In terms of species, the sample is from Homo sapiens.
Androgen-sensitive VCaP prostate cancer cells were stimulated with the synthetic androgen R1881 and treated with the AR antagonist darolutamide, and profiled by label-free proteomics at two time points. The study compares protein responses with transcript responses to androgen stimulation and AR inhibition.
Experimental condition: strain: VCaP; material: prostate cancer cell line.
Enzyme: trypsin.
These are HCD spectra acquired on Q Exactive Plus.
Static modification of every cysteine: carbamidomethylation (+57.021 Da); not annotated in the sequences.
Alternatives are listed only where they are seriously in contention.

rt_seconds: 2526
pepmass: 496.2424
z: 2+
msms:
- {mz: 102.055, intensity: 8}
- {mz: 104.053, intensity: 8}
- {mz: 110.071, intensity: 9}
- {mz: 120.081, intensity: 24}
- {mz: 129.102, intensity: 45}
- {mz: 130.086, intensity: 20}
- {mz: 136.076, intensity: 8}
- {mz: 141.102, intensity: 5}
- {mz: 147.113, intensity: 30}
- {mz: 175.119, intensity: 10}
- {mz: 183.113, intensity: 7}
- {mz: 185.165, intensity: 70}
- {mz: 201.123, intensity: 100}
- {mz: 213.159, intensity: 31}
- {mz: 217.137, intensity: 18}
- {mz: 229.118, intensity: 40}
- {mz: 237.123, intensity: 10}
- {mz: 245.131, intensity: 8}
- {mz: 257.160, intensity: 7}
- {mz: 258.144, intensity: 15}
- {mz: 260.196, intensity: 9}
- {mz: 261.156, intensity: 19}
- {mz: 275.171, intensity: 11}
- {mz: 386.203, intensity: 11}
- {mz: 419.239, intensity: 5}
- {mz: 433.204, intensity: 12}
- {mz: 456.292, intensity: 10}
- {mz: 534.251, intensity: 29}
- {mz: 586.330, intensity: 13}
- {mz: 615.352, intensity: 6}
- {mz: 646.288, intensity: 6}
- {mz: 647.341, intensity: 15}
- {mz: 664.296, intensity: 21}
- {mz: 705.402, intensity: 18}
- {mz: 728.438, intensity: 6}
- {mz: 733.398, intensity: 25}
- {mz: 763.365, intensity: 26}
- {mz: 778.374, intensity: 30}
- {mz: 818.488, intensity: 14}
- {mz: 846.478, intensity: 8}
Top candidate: DLVEMEQK
Estimated confidence: confident, 99%
PTMs: none
Theoretical neutral mass: 990.4692 Da
Error: +1.1 ppm
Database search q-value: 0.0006
From protein: Golgin subfamily B member 1 (GOLGB1, Q14789)
Species: Homo sapiens
Observed mass: 990.470 Da
Residues the ladder does not order: D1-L2, E4-E6
Explained peaks: 147.113 -> y1+ +K, 275.171 -> y2+ +Q, 664.296 -> y5+ +EME, 763.365 -> y6+ +V, 229.118 -> b2+ +DL, 129.102 -> y1-H2O+, 130.086 -> y1-NH3+, 257.160 -> y2-H2O+, 258.144 -> y2-NH3+, 386.203 -> y3-H2O+, 646.288 -> y5-H2O+, 201.123 -> a2+, 102.055 -> immonium E, 104.053 -> immonium M